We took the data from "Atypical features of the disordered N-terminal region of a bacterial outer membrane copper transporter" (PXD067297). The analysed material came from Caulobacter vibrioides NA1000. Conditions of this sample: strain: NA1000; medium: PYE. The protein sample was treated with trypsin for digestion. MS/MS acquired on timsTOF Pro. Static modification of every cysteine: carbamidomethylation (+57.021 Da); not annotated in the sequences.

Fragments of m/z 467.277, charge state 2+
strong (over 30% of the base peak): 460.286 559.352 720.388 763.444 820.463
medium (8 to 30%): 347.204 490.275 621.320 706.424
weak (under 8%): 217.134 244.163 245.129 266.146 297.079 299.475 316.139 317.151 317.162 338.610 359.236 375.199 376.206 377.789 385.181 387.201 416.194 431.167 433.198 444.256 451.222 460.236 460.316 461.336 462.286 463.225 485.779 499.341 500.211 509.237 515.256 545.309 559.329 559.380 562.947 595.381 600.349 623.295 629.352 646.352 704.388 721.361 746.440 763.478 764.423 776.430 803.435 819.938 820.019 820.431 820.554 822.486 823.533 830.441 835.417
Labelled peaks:
347.20 a4
359.24 y3
375.20 b4
460.29 y4
559.35 y5
646.35 b7
706.42 y6
763.44 y7
803.44 y8-NH3
820.46 y8
What it could be:
1. LGGFVTAIR (prob. 0.99)
Calculated monoisotopic mass: 932.5444 Da | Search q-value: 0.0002 | Protein: Polyketide cyclase-dehydrase/lipid transport protein (CCNA_00493, A0A0H3C5J0) | Organism: Caulobacter vibrioides